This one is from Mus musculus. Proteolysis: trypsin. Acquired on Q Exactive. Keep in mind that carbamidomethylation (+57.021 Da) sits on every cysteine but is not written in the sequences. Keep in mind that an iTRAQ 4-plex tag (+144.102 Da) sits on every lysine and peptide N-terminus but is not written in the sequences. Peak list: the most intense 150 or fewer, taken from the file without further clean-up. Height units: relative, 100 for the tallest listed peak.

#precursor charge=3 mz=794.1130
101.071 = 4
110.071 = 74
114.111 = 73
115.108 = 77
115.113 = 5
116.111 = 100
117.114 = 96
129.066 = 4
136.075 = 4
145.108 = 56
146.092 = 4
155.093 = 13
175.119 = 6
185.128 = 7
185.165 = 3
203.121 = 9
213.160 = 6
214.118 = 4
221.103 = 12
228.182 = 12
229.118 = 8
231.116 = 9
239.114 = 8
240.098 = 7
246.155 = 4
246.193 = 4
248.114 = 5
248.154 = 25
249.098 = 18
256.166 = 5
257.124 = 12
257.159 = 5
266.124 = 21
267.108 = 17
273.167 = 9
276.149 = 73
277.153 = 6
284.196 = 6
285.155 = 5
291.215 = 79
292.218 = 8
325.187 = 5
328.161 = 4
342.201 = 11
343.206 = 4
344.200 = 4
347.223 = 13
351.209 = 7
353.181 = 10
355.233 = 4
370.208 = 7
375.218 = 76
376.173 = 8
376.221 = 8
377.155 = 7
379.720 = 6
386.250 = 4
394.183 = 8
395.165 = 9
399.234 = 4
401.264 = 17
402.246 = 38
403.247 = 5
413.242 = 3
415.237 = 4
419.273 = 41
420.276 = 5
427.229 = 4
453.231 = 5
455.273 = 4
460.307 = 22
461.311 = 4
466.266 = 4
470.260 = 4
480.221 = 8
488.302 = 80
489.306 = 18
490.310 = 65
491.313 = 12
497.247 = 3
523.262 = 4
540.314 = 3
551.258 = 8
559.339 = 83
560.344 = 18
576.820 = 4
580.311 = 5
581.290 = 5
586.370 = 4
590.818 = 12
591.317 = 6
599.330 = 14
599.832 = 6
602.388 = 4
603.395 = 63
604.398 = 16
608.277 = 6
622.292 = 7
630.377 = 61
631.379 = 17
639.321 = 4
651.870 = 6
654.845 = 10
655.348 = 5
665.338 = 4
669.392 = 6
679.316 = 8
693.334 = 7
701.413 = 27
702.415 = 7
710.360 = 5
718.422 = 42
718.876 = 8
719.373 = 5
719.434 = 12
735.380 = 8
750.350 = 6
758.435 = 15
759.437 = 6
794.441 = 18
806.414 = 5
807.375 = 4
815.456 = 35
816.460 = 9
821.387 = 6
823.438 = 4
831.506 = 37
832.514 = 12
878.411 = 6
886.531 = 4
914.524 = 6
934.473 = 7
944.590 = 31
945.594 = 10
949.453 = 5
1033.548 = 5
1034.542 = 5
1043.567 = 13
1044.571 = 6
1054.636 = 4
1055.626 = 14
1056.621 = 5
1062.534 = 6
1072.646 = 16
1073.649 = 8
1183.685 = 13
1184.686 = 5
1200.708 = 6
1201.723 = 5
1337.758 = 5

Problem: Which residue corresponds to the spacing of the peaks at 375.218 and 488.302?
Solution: Gap 113.084: leucine or isoleucine (L/I), residue mass 113.084.

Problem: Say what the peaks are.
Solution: 291.215 is y1; 419.273 is y2; 490.310 is y3; 603.395 is y4; 718.422 is y5; 831.506 is y6; 944.590 is y7; 1072.646 is y8; 1200.708 is y9; 1337.758 is y10; 669.392 is y10²⁺; 276.149 is b1; 375.218 is b2; 488.302 is b3; 559.339 is b4; 630.377 is b5; 701.413 is b6; 758.435 is b7; 815.456 is b8; 914.524 is b9; 1043.567 is b10; 590.818 is b11²⁺; 654.845 is b12²⁺; 718.876 is b13²⁺; 401.264 is y2-H2O; 402.246 is y2-NH3; 586.370 is y4-NH3; 1054.636 is y8-H2O; 1055.626 is y8-NH3; 1183.685 is y9-NH3; 710.360 is b13-NH3²⁺; 823.438 is b15-NH3²⁺; 248.154 is a1; 347.223 is a2; 460.307 is a3; 886.531 is a9; 129.066 is AG internal; 185.128 is LA internal; 185.165 is VL-CO internal; 213.160 is VL internal; 214.118 is AAA internal; 229.118 is VE internal; 239.114 is EH-CO internal; 249.098 is EH-H2O internal; 256.166 is LAA internal; 257.124 is QQ internal; 266.124 is HQ internal; 267.108 is EH internal; 284.196 is VLA internal; 285.155 is AGGV internal; 342.201 is LLD internal; 355.233 is QLL internal; 370.208 is QQL internal; 377.155 is EHQ-H2O internal; 394.183 is HQQ internal; 395.165 is EHQ internal; 413.242 is LDLA internal; 470.260 is QLLD internal; 101.071 is Imm-Q; 110.071 is Imm-H; 145.108 is whole tag; 114.111 is reporter; 115.108 is reporter; 115.113 is reporter; 116.111 is reporter; 117.114 is reporter; 277.153 is b1 M+1; 292.218 is y1 M+1; 343.206 is LLD internal M+1; 376.221 is b2 M+1; 403.247 is y2-NH3 M+1; 420.276 is y2 M+1; 461.311 is a3 M+1; 489.306 is b3 M+1; 491.313 is y3 M+1; 560.344 is b4 M+1; 591.317 is b11²⁺ M+1; 604.398 is y4 M+1; 631.379 is b5 M+1; 655.348 is b12²⁺ M+1; 702.415 is b6 M+1; 719.373 is b13²⁺ M+1; 759.437 is b7 M+1; 816.460 is b8 M+1; 832.514 is y6 M+1; 945.594 is y7 M+1; 1044.571 is b10 M+1; 1056.621 is y8-NH3 M+1; 1073.649 is y8 M+1; 1184.686 is y9-NH3 M+1

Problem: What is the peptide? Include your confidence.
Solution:
- MVLAAAGGVEHQQLLDLAQK (confidence 0.99)

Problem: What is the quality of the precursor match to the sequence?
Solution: Computed m/z 794.1135, giving -0.7 ppm error.